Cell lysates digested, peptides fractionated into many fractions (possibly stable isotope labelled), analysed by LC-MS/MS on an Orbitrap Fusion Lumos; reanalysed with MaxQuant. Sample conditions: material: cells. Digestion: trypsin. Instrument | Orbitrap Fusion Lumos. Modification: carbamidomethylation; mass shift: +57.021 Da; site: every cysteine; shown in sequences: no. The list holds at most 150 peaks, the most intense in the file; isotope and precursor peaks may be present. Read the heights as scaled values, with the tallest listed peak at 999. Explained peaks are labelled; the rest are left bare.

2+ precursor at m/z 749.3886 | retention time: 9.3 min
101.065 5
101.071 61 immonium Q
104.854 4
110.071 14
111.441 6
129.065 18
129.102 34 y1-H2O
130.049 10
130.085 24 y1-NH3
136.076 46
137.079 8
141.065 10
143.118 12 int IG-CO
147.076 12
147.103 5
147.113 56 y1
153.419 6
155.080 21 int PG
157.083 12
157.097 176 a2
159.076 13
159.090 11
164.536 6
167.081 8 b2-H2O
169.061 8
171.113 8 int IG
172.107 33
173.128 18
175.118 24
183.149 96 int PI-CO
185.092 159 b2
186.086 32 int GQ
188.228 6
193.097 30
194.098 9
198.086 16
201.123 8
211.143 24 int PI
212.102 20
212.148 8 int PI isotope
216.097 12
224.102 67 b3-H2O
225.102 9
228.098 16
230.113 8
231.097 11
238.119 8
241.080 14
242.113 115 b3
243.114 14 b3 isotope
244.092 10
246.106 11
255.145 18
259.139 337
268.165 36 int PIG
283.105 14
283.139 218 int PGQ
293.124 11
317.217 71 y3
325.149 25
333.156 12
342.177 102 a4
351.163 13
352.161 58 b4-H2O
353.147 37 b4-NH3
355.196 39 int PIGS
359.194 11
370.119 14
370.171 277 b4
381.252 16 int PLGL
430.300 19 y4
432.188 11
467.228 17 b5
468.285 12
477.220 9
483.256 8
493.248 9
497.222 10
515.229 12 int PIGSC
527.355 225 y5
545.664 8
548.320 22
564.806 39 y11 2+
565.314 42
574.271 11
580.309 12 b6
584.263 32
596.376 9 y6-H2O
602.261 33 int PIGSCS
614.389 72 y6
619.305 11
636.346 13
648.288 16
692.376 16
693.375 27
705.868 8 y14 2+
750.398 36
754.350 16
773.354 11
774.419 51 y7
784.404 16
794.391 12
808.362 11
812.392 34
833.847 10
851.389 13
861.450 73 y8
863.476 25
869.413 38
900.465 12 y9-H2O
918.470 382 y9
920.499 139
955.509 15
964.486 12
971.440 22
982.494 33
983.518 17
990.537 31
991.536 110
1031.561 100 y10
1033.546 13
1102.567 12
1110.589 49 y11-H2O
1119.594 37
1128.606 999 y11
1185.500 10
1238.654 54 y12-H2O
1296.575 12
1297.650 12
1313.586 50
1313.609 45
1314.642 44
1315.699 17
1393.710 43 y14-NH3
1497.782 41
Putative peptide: SPGQPIGSCSPLGLK
Assignment confidence: 0.99
Mods: only the fixed ones; Formula: C64H108N18O21S; Calculated monoisotopic mass: 1496.7657 Da; Explained intensity: 66%; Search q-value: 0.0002; Observed mass: 1496.763 Da; Order taken from the database: G13-L14